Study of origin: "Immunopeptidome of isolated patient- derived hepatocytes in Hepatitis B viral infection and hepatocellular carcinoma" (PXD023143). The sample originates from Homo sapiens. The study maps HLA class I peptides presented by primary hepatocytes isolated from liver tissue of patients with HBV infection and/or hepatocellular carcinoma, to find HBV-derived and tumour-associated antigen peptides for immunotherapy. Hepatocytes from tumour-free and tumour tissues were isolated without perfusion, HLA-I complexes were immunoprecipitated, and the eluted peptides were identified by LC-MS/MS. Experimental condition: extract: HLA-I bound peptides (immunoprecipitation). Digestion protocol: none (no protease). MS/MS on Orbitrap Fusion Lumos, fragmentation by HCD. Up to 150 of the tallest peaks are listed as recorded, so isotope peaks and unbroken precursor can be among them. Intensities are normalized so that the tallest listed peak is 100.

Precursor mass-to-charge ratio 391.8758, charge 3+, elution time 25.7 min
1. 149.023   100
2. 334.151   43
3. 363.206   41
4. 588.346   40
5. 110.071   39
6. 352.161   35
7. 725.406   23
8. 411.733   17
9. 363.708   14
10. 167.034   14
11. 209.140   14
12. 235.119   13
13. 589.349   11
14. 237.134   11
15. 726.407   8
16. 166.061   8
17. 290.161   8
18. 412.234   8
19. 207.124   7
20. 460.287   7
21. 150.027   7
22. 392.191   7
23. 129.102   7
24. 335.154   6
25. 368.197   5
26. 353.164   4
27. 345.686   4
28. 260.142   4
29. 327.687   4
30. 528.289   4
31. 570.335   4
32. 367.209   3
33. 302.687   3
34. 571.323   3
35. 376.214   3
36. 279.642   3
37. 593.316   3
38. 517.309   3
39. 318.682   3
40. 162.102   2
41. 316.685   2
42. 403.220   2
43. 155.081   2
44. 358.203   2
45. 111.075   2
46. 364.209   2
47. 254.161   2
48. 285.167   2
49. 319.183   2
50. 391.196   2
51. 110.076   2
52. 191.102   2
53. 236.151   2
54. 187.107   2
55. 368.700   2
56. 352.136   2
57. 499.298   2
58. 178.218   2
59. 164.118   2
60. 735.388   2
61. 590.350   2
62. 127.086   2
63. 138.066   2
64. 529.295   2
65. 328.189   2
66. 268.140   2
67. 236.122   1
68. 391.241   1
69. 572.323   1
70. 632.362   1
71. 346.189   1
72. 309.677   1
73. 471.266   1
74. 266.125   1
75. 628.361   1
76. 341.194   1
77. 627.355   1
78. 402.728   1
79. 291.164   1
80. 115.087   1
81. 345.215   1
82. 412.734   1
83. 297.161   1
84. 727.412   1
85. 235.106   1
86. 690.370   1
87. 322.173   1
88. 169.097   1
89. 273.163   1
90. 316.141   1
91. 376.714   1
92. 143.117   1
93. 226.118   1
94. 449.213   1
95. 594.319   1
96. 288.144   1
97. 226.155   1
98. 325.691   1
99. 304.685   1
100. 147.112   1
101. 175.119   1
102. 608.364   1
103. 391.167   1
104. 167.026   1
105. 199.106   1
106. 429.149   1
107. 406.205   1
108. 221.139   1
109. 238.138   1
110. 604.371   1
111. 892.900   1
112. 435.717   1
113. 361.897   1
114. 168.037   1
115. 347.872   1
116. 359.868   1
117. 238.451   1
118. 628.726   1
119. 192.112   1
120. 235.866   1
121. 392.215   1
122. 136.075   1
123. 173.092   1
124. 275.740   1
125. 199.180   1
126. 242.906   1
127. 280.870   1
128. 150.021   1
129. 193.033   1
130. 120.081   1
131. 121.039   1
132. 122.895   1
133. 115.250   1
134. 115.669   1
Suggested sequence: HVDPHQRLTA
Chance of being right: 99%
Not ruled out: none in contention
PTMs: none
Calculated mass: 1172.6051 Da
Error: +0.4 ppm
Intensity explained: 57%
Backbone bonds with an ion: 8 of 9
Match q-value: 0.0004
Residues whose order the peaks leave open: T9-A10
Annotated peaks: 110.071: immonium H | 111.075: immonium H isotope | 173.092: y_2-H2O | 191.102: y_2 | 207.124: int PH-CO | 209.140: a_2 | 235.119: int PH | 236.122: int PH isotope | 237.134: b_2 | 238.138: b_2 isotope | 266.125: int HQ | 285.167: int QR | 334.151: b_3-H2O | 335.154: b_3-H2O isotope | 346.189: y_9+++ | 352.161: b_3 | 353.164: b_3 isotope | 363.206: y_6++ | 363.708: y_6++ isotope | 364.209: y_6++ 2nd isotope | 402.728: y_7-H2O++ | 403.220: y_7-NH3++ | 411.733: y_7++ | 412.234: y_7++ isotope | 412.734: y_7++ 2nd isotope | 435.717: b_7++ | 449.213: b_4 | 460.287: y_4 | 499.298: int QRLT | 570.335: y_5-H2O | 571.323: y_5-NH3 | 572.323: y_5-NH3 isotope | 588.346: y_5 | 589.349: y_5 isotope | 590.350: y_5 2nd isotope | 632.362: int PHQRL | 725.406: y_6 | 726.407: y_6 isotope | 727.412: y_6 2nd isotope